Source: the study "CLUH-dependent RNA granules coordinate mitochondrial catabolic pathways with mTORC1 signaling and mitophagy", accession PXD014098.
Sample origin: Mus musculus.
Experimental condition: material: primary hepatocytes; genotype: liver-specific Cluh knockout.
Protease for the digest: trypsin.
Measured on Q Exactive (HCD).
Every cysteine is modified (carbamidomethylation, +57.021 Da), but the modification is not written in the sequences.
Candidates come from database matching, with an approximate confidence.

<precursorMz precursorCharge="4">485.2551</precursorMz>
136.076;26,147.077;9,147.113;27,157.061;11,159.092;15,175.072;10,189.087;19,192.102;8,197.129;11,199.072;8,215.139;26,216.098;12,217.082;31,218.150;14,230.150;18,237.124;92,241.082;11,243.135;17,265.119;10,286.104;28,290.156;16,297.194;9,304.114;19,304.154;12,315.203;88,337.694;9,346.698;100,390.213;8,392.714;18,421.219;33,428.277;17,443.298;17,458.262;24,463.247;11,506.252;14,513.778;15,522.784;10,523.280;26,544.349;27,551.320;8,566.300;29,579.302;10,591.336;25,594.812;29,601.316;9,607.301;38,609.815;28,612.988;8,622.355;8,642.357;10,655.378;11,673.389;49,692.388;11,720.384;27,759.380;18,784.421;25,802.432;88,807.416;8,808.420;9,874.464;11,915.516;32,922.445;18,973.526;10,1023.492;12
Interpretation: TYRWLSSEIEETKPAK
Confidence in the match: 0.99
Modifications: none
Molecular formula: C87H136N22O28
Monoisotopic mass: 1936.9894 Da
Precursor error: +1.0 ppm
Intensity explained: 73%
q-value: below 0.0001
Taxon: Mus musculus
Residues whose order the peaks leave open: none
Assigned peaks: 136.076 imm(Y); 147.077 SS-CO internal; 147.113 y(1); 157.061 SS-H2O internal; 159.092 imm(W); 175.072 SS internal; 189.087 SE-CO internal; 199.072 SE-H2O internal; 215.139 EI-CO internal; 217.082 SE internal; 218.150 y(2); 230.150 TK internal; 237.124 a(2); 243.135 EI internal; 265.119 b(2); 286.104 SSE-H2O internal; 297.194 y(3)-H2O; 304.114 SSE internal; 304.154 b(4)^2; 315.203 y(3); 392.714 y(7)-H2O^2; 421.219 b(3); 443.298 y(4); 458.262 y(8)^2; 506.252 YRW internal; 513.778 y(9)-H2O^2; 522.784 y(9)^2; 544.349 y(5); 566.300 y(10)^2; 579.302 a(4); 607.301 b(4); 609.815 y(11)^2; 612.988 y(15)^3; 655.378 y(6)-H2O; 673.389 y(6); 692.388 a(5); 720.384 b(5); 784.421 y(7)-H2O; 802.432 y(7); 807.416 b(6); 915.516 y(8); 1023.492 b(8)